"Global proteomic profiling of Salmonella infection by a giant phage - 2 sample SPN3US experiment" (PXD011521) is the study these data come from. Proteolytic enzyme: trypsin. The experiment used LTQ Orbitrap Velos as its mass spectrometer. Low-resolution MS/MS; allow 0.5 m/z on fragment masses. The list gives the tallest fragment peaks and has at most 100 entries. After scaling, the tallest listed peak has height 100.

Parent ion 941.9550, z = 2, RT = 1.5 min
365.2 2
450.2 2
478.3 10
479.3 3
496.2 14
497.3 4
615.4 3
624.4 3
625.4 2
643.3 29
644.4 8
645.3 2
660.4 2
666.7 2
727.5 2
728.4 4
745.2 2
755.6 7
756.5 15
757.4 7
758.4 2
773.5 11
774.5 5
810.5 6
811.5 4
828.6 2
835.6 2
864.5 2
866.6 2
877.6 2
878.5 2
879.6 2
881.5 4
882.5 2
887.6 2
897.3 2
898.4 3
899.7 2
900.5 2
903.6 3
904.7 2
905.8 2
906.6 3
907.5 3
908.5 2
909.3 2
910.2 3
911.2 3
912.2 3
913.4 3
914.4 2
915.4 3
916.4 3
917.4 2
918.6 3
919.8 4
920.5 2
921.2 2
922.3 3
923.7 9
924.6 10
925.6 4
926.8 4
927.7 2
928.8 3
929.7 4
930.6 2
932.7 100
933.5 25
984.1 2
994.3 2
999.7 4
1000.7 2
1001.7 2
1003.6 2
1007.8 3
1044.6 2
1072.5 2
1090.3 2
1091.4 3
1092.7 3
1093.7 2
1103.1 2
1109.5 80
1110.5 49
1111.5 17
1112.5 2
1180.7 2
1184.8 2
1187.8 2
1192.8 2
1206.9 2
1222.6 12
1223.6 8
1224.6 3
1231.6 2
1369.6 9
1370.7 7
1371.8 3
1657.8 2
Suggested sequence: Q[+0.9840]PSSLFIPMAWQSFSR, 0.40; or QPSSLFIPMAWQ[+0.9840]SFSR, 0.30
These differ only in where the modification sits.
Neutral mass: 1881.895 Da
Fragment matches (top candidate): y4-H2O at 478.3 | y4 or b5-H2O at 496.2 | y5 at 624.4 | b6-H2O at 643.3 | b7-H2O at 756.5 | y6 at 810.5 | y6 isotope at 811.5 | y15++ at 877.6 | y7 at 881.5 | y7 isotope at 882.5 | precursor-H2O++ at 932.7 | y9-H2O at 1091.4 | y9 at 1109.5 | y9 isotope at 1110.5 | y10 at 1222.6 | y10 isotope at 1223.6 | y11 at 1369.6